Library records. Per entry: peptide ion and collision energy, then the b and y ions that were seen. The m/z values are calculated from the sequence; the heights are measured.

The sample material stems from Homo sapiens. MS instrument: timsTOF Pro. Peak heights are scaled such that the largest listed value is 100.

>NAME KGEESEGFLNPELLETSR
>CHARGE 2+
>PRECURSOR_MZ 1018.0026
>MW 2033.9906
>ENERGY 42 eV
MZ | Height | assignment
444.209 | 50 | b4
492.241 | 77 | y4
660.284 | 69 | b6
717.305 | 66 | b7
864.373 | 95 | b8
944.505 | 84 | y8
1058.548 | 53 | y9
1091.500 | 100 | b10
1504.764 | 56 | y13
//

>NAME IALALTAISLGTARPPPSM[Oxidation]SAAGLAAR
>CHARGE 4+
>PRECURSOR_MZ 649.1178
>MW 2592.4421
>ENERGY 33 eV
MZ | Height | assignment
246.156 | 56 | y2
298.213 | 23 | b3
317.193 | 32 | y3
369.250 | 31 | b4
482.334 | 24 | b5
487.299 | 55 | y5
558.336 | 46 | y6
572.793 | 36 | y12^2
583.381 | 100 | b6
621.319 | 51 | y13^2
629.373 | 46 | y7
654.419 | 38 | b7
699.370 | 39 | y14^2
716.405 | 33 | y8
734.888 | 12 | y15^2
767.503 | 44 | b8
785.412 | 9 | y16^2
813.923 | 52 | y17^2
854.535 | 25 | b9
863.440 | 28 | y9
870.465 | 71 | y18^2
913.981 | 48 | y19^2
939.529 | 19 | b19^2
970.523 | 60 | y20^2
1352.826 | 4 | b14
//

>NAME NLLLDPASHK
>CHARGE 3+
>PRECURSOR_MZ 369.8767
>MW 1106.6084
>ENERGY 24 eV
MZ | Height | assignment
270.150 | 92 | y5^2
442.241 | 87 | y4
539.294 | 100 | y5
654.321 | 64 | y6
767.405 | 54 | y7
//

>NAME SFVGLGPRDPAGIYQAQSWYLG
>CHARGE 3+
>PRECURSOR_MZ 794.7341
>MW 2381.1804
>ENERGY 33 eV
MZ | Height | assignment
235.108 | 79 | b2
334.176 | 79 | b3
352.187 | 50 | y3
504.282 | 52 | b5
577.801 | 92 | b12^2
625.298 | 32 | y5
634.343 | 99 | b13^2
753.357 | 30 | y6
779.904 | 20 | b15^2
815.423 | 49 | b16^2
824.394 | 57 | y7
879.452 | 74 | b17^2
922.968 | 81 | b18^2
929.484 | 78 | b9
952.452 | 40 | y8
1016.008 | 53 | b19^2
1025.013 | 59 | y19^2
1097.539 | 57 | b20^2
1097.574 | 100 | b11
//

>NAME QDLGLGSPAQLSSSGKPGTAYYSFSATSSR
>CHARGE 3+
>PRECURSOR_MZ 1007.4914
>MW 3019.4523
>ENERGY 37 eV
MZ | Height | assignment
244.093 | 11 | b2
262.151 | 12 | y2
357.177 | 8 | b3
414.198 | 5 | b4
450.231 | 5 | y4
521.268 | 7 | y5
527.282 | 9 | b5
584.304 | 11 | b6
608.300 | 5 | y6
671.336 | 13 | b7
747.847 | 7 | y14^2
755.368 | 8 | y7
811.894 | 12 | y15^2
839.426 | 5 | b9
840.405 | 12 | y16^2
840.931 | 6 | b18^2
842.400 | 7 | y8
883.921 | 7 | y17^2
967.484 | 5 | b10
970.953 | 7 | y19^2
1005.464 | 12 | y9
1008.505 | 100 | b21^2
1027.495 | 5 | y20^2
1080.568 | 2 | b11
1091.524 | 10 | y21^2
1167.600 | 3 | b12
1168.527 | 5 | y10
1175.569 | 6 | y23^2
1219.085 | 4 | y24^2
1247.596 | 8 | y25^2
1304.138 | 9 | y26^2
1332.649 | 6 | y27^2
//

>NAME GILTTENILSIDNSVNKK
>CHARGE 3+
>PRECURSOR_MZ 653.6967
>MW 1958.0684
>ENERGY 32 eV
MZ | Height | assignment
284.197 | 63 | b3
389.251 | 49 | y3
486.292 | 57 | b5
559.314 | 95 | y10^2
575.351 | 29 | y5
615.335 | 51 | b6
689.394 | 71 | y6
729.378 | 31 | b7
737.399 | 100 | y13^2
787.923 | 93 | y14^2
804.421 | 37 | y7
838.447 | 63 | y15^2
842.462 | 52 | b8
894.989 | 47 | y16^2
917.505 | 31 | y8
1004.537 | 42 | y9
1117.621 | 51 | y10
1230.705 | 48 | y11
//

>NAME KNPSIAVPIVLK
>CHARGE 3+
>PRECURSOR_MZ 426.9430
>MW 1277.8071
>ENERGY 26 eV
MZ | Height | assignment
243.145 | 38 | b2
260.197 | 61 | y2
285.205 | 31 | y5^2
359.265 | 34 | y3
427.230 | 54 | b4
472.349 | 21 | y4
540.314 | 25 | b5
569.402 | 100 | y5
611.351 | 28 | b6
710.420 | 30 | b7
739.508 | 20 | y7
939.624 | 20 | y9
//

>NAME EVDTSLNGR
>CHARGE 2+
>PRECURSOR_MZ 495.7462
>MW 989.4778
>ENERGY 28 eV
MZ | Height | assignment
346.183 | 77 | y3
445.193 | 38 | b4
459.267 | 100 | y4
532.225 | 66 | b5
546.299 | 64 | y5
645.309 | 72 | b6
647.347 | 59 | y6
759.352 | 71 | b7
762.374 | 88 | y7
816.373 | 11 | b8
//

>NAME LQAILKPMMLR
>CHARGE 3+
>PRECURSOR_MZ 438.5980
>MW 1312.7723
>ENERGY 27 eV
MZ | Height | assignment
242.150 | 43 | b2
288.203 | 47 | y2
313.187 | 48 | b3
388.219 | 100 | y6^2
419.243 | 40 | y3
426.271 | 42 | b4
444.762 | 49 | y7^2
536.822 | 57 | y9^2
550.284 | 58 | y4
647.337 | 44 | y5
775.432 | 42 | y6
888.516 | 47 | y7
//

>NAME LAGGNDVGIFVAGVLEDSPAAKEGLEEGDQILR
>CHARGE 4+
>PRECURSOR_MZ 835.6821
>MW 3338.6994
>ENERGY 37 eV
MZ | Height | assignment
299.171 | 100 | b4
413.214 | 37 | b5
627.310 | 32 | b7
684.331 | 27 | b8
797.415 | 36 | b9
830.437 | 18 | y7
856.944 | 21 | y16^2
914.458 | 8 | y17^2
978.979 | 44 | y18^2
1035.521 | 26 | y19^2
1113.566 | 34 | y21^2
1114.589 | 11 | b12
1320.164 | 8 | b27^2
//

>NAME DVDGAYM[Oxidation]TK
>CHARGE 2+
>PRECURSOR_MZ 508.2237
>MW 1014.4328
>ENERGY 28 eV
MZ | Height | assignment
248.160 | 66 | y2
395.196 | 56 | y3
458.188 | 60 | b5
558.259 | 67 | y4
629.296 | 81 | y5
686.318 | 61 | y6
801.345 | 100 | y7
900.413 | 38 | y8
//

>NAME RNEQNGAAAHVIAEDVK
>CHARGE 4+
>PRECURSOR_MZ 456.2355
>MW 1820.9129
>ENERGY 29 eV
MZ | Height | assignment
246.181 | 28 | y2
271.151 | 35 | b2
281.148 | 49 | y5^2
361.208 | 17 | y3
400.194 | 36 | b3
455.753 | 38 | y8^2
490.251 | 25 | y4
491.272 | 38 | y9^2
526.790 | 23 | y10^2
528.253 | 100 | b4
561.288 | 32 | y5
562.309 | 6 | y11^2
631.323 | 30 | b12^2
642.295 | 31 | b5
647.841 | 25 | y13^2
674.372 | 76 | y6
699.317 | 28 | b6
773.440 | 26 | y7
910.499 | 24 | y8
981.536 | 31 | y9
1049.487 | 34 | b10
//